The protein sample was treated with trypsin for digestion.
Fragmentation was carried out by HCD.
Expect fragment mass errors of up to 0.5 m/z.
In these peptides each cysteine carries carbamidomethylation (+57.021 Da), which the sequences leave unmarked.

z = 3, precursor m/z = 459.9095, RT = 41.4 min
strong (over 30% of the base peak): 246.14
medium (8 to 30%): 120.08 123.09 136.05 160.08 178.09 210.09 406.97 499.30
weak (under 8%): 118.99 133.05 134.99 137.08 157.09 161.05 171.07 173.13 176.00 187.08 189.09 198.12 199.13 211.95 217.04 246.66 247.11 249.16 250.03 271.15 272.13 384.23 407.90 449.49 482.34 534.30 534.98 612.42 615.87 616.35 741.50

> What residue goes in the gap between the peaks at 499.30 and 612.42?
The interval measures 113.12 and matches leucine or isoleucine (L/I), residue mass 113.08.

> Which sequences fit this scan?
1. RNLDIERPTYT (high)

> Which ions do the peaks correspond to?
y1 = 120.08, immonium Y = 136.05, b2 = 271.15, b7^2 = 449.49, b4-NH3 = 482.34, b4 = 499.30, b5 = 612.42, b6 = 741.50

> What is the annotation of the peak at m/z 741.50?
The signal at m/z 741.50 corresponds to b6, namely the first 6 residues (RNLDIE), charge 1+.